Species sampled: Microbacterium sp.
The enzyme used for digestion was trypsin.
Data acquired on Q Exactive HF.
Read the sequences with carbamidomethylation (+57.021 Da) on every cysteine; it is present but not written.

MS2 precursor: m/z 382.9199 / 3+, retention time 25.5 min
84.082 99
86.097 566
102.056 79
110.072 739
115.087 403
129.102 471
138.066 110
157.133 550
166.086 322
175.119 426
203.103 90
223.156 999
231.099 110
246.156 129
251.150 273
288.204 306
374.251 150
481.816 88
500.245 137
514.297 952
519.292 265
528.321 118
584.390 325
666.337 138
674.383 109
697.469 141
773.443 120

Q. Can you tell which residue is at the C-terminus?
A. R = arginine.

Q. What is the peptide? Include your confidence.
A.
1) AIHKLPLKAR - 0.99

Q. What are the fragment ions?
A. imm(H) at 110.072, imm(L/I) at 86.097, a2 at 157.133, y1 at 175.119, y5 at 584.390, y3 at 374.251, y6 at 697.469, y2 at 246.156, imm(K-NH3) at 84.082, y8^2 at 481.816

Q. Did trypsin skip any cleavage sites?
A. n = 2; after K4 and K8.

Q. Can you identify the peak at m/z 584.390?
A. m/z 584.390, ion y5, the last 5 residues (PLKAR), charge 1+.

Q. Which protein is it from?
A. Large ribosomal subunit protein uL16 (rplP, A0A4Y3QIN6, Microbacterium testaceum), residues 121 to 130; number of other genes with the same peptide: 1.

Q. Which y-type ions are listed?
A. y1, y2, y3, y5, y6 and y8.